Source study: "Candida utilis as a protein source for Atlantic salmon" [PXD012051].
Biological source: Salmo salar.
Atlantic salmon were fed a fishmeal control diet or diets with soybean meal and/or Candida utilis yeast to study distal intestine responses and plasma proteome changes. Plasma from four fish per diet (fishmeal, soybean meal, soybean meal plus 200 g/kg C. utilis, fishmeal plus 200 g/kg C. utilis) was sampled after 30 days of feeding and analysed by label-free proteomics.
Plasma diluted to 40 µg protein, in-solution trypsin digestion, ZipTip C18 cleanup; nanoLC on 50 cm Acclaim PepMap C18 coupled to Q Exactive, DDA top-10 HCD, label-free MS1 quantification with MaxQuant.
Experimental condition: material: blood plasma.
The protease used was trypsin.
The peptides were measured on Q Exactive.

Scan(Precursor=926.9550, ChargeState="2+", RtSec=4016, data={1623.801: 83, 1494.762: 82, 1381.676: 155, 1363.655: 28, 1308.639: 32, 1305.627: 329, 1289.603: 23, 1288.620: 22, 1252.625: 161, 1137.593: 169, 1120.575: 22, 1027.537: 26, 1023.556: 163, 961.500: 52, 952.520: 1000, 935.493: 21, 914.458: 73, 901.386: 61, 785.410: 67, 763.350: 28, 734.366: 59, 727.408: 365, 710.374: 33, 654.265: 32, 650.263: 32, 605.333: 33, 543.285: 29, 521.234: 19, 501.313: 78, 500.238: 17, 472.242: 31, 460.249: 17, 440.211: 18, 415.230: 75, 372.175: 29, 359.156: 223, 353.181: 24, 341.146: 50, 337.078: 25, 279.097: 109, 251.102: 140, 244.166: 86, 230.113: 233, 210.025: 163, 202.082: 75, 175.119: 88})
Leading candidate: TQELEDNAPQPENVLR (99%)
Mods: none
Elemental formula: C77H125N23O30
Calculated mass: 1851.8963 Da
Precursor error: -0.4 ppm
Bond coverage: 10 of 15
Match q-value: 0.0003
Protein match: Leucine-rich repeat-containing protein DDB_G0290503 isoform X1 (LOC106569441, A0ABM3CUI0)
Residues whose order the peaks leave open: T1-Q2, P9-Q10, P11-E12, N13-L15
Interpreted peaks: 175.119 -> y1, 230.113 -> b2, 341.146 -> b3-H2O, 359.156 -> b3, 372.175 -> internal-ELE, 440.211 -> internal-PENV, 472.242 -> b4, 500.238 -> internal-QELE, 501.313 -> y4, 710.374 -> y6-NH3, 727.408 -> y6, 901.386 -> b8, 935.493 -> y8-NH3, 952.520 -> y8, 1023.556 -> y9, 1120.575 -> y10-NH3, 1137.593 -> y10, 1252.625 -> y11, 1363.655 -> y12-H2O, 1381.676 -> y12, 1494.762 -> y13, 1623.801 -> y14